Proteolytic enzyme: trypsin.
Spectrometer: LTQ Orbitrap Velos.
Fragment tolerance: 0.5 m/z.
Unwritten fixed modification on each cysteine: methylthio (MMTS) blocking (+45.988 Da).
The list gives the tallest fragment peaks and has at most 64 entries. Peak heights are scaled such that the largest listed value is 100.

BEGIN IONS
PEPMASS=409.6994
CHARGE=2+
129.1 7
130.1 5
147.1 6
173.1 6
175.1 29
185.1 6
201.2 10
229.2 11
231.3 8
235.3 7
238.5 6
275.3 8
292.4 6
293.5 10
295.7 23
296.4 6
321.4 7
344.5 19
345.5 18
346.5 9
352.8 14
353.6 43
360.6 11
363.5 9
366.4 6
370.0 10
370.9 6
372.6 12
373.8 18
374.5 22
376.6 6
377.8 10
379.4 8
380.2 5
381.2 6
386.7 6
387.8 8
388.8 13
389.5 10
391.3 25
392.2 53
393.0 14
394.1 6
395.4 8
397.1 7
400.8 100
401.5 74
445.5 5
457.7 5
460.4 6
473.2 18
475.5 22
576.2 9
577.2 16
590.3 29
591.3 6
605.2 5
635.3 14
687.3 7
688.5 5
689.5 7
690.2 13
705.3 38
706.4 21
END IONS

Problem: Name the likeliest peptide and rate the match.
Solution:
1. (+42.01)-ADDEAKK, 0.98

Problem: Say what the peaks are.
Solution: 129.1: y1-18, 147.1: y1, 201.2: a2, 229.2: b2, 275.3: y2, 295.7: y5^2+, 353.6: y6^2+, 400.8: precursor-18^2+, 473.2: b4, 475.5: y4, 590.3: y5, 591.3: y5 iso1, 687.3: y6-18, 705.3: y6, 706.4: y6 iso1

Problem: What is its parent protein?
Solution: Troponin I (BEMITA_LOCUS4324, A0A9P0CAL3), residues 2 to 8.